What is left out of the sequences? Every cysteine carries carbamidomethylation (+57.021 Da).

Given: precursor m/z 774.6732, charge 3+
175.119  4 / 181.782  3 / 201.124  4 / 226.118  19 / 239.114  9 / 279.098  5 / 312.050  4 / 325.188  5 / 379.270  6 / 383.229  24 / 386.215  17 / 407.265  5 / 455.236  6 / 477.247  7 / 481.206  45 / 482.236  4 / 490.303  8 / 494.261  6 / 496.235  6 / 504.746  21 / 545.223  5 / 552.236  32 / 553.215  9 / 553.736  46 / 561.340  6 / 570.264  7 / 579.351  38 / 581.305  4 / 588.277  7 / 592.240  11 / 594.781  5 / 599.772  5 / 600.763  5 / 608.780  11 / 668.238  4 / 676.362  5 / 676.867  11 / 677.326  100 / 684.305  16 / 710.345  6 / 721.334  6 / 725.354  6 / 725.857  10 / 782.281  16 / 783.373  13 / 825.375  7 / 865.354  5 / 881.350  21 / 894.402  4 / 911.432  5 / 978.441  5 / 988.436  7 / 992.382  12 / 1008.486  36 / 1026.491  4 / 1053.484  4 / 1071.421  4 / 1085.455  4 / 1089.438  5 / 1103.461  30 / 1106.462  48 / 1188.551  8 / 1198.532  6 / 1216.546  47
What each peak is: 175.119 (y1+); 226.118 (internal PQ); 239.114 (b2+); 279.098 (internal DY); 325.188 (internal PQV); 386.215 (y3+); 455.236 (y4-H3PO4+); 482.236 (b4+); 504.746 (y9-H3PO4++); 545.223 (y9-NH3++); 552.236 (b9++); 553.215 (y4+); 553.736 (y9++); 570.264 (y5-H3PO4+); 581.305 (b5+); 599.772 (b10-H2O++); 608.780 (b10++); 668.238 (y5+); 684.305 (y6-H3PO4+); 710.345 (b6+); 721.334 (b12++); 782.281 (y6+); 783.373 (y7-H3PO4+); 825.375 (b7+); 881.350 (y7+); 911.432 (y8-H3PO4+); 988.436 (b8+); 992.382 (y8-NH3+); 1008.486 (y9-H3PO4+); 1085.455 (b9-H2O+); 1089.438 (y9-NH3+); 1103.461 (b9+); 1106.462 (y9+); 1188.551 (a10+); 1198.532 (b10-H2O+); 1216.546 (b10+)
Assignment: THDKVEDYDLPQVNDS(+79.97)PNR
P(correct): 99%
Modifications: phosphorylation on S16 | Precursor mass error: +0.7 ppm | Explained intensity: 59% | Cleavages seen: 14 of 18

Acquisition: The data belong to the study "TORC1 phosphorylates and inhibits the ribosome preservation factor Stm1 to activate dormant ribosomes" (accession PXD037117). Species in the dataset: Saccharomyces cerevisiae and Homo sapiens. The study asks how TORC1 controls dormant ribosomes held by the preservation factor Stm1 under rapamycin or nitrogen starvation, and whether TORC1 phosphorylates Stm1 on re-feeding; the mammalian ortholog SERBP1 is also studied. Recorded for this sample: extract: phosphopeptides (Fe(III)-IMAC enrichment). Tandem mass spectra were obtained on Orbitrap Fusion Lumos.